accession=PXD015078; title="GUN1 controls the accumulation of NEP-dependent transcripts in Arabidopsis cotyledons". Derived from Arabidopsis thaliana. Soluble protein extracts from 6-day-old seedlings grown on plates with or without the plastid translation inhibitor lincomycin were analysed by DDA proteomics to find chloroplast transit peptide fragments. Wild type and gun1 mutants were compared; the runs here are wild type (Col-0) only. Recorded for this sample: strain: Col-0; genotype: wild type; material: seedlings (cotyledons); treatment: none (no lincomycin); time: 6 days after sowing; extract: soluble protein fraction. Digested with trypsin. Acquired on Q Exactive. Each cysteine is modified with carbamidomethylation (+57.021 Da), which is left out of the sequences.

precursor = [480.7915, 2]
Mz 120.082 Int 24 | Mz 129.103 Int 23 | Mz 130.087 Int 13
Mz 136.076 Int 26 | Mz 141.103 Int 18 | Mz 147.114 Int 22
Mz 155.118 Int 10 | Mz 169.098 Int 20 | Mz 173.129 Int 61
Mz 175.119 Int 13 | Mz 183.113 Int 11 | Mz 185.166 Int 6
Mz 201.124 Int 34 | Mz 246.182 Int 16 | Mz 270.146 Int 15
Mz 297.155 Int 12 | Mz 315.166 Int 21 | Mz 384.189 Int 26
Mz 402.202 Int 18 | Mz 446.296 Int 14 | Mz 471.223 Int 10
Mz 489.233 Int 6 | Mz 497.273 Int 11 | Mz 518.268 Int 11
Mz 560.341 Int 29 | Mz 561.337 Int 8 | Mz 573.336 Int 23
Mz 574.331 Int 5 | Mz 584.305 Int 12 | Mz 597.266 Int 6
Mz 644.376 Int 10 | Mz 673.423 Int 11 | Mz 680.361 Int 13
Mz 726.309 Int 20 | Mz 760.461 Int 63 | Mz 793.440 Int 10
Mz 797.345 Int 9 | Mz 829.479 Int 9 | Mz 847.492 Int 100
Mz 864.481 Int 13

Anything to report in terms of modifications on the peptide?
No modifications to list.

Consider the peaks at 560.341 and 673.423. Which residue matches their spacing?
The gap equals 113.082 and corresponds to leucine or isoleucine (L/I), which has a residue mass of 113.084.

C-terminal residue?
Lysine (K).

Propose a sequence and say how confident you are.
* ISSINSIVK (very strong, 99%)

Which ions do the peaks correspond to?
847.492 y8
760.461 y7
173.129 a2
201.124 b2
560.341 y5
129.103 y1-H2O
147.114 y1
315.166 int(SIN)
402.202 int(SSIN)
246.182 y2
270.146 b3-H2O
446.296 y4
130.087 y1-NH3
584.305 b6-H2O
297.155 int(SIN-H2O)
497.273 b5-H2O
673.423 y6
183.113 b2-H2O
829.479 y8-H2O

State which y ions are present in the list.
y1, y2, y4, y5, y6, y7 and y8.

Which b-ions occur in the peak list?
b2.

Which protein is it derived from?
Chaperonin CPN60, mitochondrial (CPN60, P29197), residues 257 to 265; it is shared, with other genes numbering 1.